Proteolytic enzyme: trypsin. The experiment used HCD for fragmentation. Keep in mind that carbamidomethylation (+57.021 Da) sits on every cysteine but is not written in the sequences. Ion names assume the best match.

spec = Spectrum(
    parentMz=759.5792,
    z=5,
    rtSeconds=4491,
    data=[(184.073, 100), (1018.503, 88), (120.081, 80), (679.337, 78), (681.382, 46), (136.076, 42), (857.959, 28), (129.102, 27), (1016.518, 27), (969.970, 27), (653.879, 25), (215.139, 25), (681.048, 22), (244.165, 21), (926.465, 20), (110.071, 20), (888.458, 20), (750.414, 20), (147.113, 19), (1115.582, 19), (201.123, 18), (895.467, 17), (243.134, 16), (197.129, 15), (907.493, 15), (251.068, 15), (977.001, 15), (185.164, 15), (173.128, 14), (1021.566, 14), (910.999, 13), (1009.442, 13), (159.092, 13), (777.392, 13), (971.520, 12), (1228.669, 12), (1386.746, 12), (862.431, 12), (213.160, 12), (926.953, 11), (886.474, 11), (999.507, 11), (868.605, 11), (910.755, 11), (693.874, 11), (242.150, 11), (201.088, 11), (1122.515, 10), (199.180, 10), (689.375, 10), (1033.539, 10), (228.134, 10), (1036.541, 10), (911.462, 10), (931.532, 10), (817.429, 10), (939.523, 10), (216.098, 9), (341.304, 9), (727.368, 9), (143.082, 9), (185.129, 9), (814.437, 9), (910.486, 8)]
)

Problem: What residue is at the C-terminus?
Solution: Lysine, K.

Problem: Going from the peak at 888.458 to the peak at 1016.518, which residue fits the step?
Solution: Taking the difference yields 128.060, in agreement with glutamine (Q), residue mass 128.059.

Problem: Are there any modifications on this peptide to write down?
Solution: No, none to report.

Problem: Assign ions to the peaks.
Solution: 147.113 = y1 +K, 817.429 = y6, 888.458 = y7 +A, 1016.518 = y8 +Q, 1115.582 = y9 +V, 1228.669 = y10 +L, 1386.746 = y12 +SA, 693.874 = y12(2+), 750.414 = y13(2+) +L, 814.437 = y14(2+) +Q, 857.959 = y15(2+) +S, 907.493 = y16(2+) +V, 971.520 = y17(2+) +Q, 243.134 = b2 +EI, 1009.442 = b9, 1122.515 = b10 +L, 129.102 = y1-H2O, 215.139 = a2, 110.071 = H immonium, 120.081 = F immonium, 136.076 = Y immonium

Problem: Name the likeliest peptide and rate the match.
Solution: EIAESSMFNLLEMDIEQVSQLSALVQAQLEYHK (99%)

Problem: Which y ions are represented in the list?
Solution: y1, y6, y7, y8, y9, y10, y12, y13, y14, y15, y16 and y17.

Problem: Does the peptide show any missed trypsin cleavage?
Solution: No.